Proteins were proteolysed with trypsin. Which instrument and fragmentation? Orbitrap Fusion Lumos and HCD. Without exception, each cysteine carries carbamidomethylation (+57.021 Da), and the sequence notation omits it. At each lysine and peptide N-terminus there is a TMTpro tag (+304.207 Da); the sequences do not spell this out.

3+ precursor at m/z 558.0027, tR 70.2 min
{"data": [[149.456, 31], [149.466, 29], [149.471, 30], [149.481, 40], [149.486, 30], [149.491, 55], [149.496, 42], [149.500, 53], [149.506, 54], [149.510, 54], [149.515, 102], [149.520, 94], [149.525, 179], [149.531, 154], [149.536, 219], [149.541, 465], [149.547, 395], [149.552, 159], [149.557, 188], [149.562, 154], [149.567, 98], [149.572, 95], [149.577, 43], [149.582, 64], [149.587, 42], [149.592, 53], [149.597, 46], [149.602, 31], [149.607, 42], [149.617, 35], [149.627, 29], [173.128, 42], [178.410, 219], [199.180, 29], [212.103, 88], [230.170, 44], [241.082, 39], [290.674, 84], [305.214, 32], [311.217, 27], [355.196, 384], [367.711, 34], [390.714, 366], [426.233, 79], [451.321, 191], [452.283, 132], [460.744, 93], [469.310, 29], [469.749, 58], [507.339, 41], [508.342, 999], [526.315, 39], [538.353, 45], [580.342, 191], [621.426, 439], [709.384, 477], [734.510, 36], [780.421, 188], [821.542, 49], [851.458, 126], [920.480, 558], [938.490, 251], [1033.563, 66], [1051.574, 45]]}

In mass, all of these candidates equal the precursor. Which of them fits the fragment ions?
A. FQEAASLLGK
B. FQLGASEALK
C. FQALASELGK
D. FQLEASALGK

FQEAASLLGK, listed as A. The number of matched b and y ions is 13 for A, 3 for B, 7 for C and 7 for D.

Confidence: 99%
Identified fragments: 305.21: intact tag; 311.22: y3++; 451.32: y1; 452.28: b1; 508.34: y2; 580.34: b2; 621.43: y3; 709.38: b3; 734.51: y4; 780.42: b4; 821.54: y5; 851.46: b5; 920.48: b6-H2O; 938.49: b6; 1033.56: b7-H2O; 1051.57: b7